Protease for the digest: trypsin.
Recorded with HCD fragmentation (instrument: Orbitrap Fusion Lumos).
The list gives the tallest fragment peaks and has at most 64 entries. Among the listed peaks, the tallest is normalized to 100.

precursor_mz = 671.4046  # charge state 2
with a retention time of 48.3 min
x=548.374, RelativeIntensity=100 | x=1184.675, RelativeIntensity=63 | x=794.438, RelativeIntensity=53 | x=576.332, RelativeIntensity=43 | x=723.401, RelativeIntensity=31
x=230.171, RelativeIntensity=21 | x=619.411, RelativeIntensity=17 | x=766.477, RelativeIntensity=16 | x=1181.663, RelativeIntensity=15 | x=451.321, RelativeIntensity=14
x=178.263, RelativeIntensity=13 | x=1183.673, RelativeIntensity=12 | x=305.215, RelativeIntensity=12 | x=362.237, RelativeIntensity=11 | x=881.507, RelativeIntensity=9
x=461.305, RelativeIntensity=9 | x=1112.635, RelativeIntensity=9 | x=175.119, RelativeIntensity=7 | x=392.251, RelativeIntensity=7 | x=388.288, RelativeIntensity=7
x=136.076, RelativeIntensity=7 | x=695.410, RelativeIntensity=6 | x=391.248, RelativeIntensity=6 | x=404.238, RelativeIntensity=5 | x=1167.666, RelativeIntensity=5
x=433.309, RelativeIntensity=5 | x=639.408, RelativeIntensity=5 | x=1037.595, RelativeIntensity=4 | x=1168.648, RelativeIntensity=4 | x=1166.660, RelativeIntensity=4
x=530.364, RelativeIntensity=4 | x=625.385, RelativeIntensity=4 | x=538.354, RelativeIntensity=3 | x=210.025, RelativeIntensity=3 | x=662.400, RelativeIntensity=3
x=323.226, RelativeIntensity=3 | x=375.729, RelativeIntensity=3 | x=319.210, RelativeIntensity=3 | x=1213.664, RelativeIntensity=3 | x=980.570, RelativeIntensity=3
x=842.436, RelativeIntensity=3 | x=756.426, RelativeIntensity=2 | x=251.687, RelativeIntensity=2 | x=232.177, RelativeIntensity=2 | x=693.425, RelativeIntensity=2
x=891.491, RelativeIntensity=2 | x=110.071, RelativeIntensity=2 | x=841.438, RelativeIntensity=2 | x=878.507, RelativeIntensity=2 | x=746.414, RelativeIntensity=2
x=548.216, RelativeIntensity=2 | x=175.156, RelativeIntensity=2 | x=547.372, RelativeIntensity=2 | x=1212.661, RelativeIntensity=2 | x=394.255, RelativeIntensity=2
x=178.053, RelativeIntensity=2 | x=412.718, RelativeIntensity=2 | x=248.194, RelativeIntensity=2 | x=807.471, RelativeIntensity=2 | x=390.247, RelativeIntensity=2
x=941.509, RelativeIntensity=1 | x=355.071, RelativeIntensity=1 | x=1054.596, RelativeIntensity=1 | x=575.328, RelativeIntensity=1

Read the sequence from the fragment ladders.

A precursor at m/z 671.4046 with charge 2+ means a neutral mass of 1340.795 Da.

Take water plus a proton (19.018) as the start and read the y series from the C-terminus:
y1 451.321: +432.303 = K(+304.21)
y2 548.374: +97.053 = P
y3 619.411: +71.037 = A
y4 766.477: +147.066 = F
y5 881.507: +115.030 = D
y6 980.570: +99.063 = V
MH+ - last y ion: 361.23 = G with the terminal +304.21

Take a proton (1.007) as the start and read the b series from the N-terminus:
b1 362.237: +361.230 = G with the terminal +304.21
b2 461.305: +99.068 = V
b3 576.332: +115.027 = D
b4 723.401: +147.069 = F
b5 794.438: +71.037 = A
b6 891.491: +97.053 = P
The last b ion falls 432.30 short of MH+ minus water, which corresponds to K(+304.21)

With a calculated mass of 1340.795 Da, [TMTpro]-GVDFAPK[TMTpro] is the matched peptide.

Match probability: 99%
Peaks accounted for:
intact tag 305.215
b1 362.237
a2 433.309
y1 451.321
b2 461.305
y2-H2O 530.364
y2 548.374
b3 576.332
y3 619.411
precursor-H2O^2 662.400
a4 695.410
b4 723.401
y4 766.477
b5 794.438
y5 881.507
b6 891.491
y6 980.570